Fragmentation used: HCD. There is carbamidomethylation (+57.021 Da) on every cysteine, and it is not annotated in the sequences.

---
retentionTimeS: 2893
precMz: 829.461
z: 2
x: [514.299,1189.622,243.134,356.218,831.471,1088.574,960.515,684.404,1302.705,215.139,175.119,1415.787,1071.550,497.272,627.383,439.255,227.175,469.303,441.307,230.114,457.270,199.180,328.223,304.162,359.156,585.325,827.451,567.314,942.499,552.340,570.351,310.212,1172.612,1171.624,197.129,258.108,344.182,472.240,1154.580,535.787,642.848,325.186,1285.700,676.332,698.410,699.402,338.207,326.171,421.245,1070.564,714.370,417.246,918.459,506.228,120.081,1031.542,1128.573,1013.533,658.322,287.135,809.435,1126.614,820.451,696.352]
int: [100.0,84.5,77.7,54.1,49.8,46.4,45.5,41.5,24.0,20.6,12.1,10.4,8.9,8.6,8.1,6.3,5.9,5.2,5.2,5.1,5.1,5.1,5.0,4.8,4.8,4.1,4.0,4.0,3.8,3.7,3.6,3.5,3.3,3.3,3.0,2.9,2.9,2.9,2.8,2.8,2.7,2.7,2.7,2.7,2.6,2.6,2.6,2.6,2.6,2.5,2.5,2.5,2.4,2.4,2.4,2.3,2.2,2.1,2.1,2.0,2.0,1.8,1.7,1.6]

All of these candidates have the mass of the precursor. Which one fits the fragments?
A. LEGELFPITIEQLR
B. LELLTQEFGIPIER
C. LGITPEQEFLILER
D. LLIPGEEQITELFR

Candidate B, LELLTQEFGIPIER. The counts of b and y ions that match are 3 for A, 19 for B, 4 for C and 2 for D.

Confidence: 0.99
Peak identities:
120.081 → immonium F
175.119 → y1
199.180 → internal LL-CO
215.139 → a2
227.175 → internal LL
230.114 → internal TQ
243.134 → b2
258.108 → internal QE
287.135 → y2-NH3
304.162 → y2
328.223 → a3
338.207 → b3-H2O
356.218 → b3
359.156 → internal TQE
417.246 → y3
441.307 → a4
469.303 → b4
472.240 → internal LTQE
497.272 → y4-NH3
506.228 → internal TQEF
514.299 → y4
535.787 → y9-H2O²⁺
552.340 → b5-H2O
570.351 → b5
627.383 → y5
642.848 → y11-H2O²⁺
684.404 → y6
698.410 → b6
809.435 → b7-H2O
820.451 → prec-H2O²⁺
827.451 → b7
831.471 → y7
942.499 → y8-H2O
960.515 → y8
1013.533 → b9-H2O
1031.542 → b9
1070.564 → y9-H2O
1071.550 → y9-NH3
1088.574 → y9
1126.614 → b10-H2O
1189.622 → y10
1302.705 → y11
1415.787 → y12